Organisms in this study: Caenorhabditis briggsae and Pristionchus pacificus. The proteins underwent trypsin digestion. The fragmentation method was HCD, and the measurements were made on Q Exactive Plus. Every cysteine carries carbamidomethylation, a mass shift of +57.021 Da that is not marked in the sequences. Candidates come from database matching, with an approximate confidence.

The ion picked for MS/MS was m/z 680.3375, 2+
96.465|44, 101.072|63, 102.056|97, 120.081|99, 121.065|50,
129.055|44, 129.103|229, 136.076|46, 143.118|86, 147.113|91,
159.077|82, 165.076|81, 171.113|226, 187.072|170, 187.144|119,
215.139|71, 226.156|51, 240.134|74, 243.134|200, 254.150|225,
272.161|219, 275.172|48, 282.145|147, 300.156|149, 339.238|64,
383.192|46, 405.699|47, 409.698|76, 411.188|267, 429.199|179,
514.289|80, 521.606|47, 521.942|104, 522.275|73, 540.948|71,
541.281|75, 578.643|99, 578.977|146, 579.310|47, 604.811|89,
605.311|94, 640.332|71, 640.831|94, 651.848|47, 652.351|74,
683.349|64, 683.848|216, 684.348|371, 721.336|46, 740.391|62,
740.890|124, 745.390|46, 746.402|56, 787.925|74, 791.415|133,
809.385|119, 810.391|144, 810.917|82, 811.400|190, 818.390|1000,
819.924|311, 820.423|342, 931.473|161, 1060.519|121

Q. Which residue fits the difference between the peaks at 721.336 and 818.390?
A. A residue mass of 97.053, that of proline (P), matches the observed gap of 97.054.

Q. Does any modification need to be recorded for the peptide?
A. Negative.

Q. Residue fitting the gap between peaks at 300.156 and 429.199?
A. Taking the difference yields 129.043, in agreement with glutamate (E), residue mass 129.043.

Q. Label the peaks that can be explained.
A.
147.113  y1+ +K
275.172  y2+ +Q
721.336  y6+
818.390  y7+ +P
409.698  y7++
931.473  y8+ +L
1060.519  y9+ +E
187.072  b2+ +EG
300.156  b3+ +L
429.199  b4+ +E
129.103  y1-H2O+
282.145  b3-H2O+
411.188  b4-H2O+
102.056  a1+
159.077  a2+
272.161  a3+
101.072  immonium Q

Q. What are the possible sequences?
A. EGLELPTSEEQK (0.99)

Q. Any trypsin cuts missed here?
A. No missed cleavages.

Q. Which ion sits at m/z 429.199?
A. The ion b4+ accounts for m/z 429.199: the first 4 residues (EGLE), charge 1+.